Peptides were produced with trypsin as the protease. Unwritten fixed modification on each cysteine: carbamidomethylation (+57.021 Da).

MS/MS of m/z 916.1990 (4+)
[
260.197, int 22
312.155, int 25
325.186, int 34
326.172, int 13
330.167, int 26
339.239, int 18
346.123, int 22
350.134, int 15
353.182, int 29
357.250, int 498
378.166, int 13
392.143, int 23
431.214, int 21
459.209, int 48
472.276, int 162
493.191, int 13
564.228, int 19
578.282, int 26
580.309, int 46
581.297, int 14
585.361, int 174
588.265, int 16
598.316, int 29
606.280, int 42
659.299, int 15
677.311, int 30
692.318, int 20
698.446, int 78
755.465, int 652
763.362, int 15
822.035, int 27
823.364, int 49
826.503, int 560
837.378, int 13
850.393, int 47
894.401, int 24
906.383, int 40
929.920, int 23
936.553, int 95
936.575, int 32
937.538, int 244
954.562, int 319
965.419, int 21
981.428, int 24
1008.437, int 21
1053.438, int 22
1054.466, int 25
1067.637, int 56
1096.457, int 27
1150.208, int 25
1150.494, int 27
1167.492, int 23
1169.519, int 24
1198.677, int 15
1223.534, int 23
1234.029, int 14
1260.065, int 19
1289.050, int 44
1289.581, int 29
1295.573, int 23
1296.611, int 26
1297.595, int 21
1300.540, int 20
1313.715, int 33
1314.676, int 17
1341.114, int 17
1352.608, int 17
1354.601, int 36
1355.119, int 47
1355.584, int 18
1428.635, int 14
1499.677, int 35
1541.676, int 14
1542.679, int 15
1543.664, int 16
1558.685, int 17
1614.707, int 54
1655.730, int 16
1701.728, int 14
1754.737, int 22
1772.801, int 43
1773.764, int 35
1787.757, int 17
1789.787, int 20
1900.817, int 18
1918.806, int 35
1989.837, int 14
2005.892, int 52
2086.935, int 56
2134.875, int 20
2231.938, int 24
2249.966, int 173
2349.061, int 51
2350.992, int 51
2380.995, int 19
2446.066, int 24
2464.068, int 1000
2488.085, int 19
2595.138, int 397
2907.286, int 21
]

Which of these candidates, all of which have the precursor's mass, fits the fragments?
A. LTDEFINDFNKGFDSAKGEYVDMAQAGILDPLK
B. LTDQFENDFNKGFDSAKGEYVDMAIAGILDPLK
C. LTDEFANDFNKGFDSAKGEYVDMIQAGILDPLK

C
Tally of matched b and y ions: 13 for A, 10 for B and 32 for C.

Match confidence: very strong
Assigned peaks:
260.197,y2
312.155,b3-H2O
326.172,int(LDP)
330.167,b3
339.239,y3-H2O
346.123,int(TDE)
350.134,int(FDS)
357.250,y3
378.166,int(YVD)
392.143,int(DEF)
431.214,a4
459.209,b4
472.276,y4
493.191,int(TDEF)
578.282,a5
585.361,y5
588.265,b5-H2O
606.280,b5
659.299,b6-H2O
677.311,b6
698.446,y6
755.465,y7
822.035,b22^3
826.503,y8
906.383,b8
936.553,y9-H2O
937.538,y9-NH3
954.562,y9
1053.438,b9
1067.637,y10
1167.492,b10
1198.677,y11
1223.534,b22-H2O^2
1289.050,b23-H2O^2
1295.573,b11
1313.715,y12
1352.608,b12
1354.601,b24^2
1499.677,b13
1614.707,b14
1701.728,b15
1754.737,b16-H2O
1772.801,b16
2086.935,b19
2249.966,b20
2349.061,b21
2446.066,b22-H2O
2464.068,b22
2595.138,b23
2907.286,b26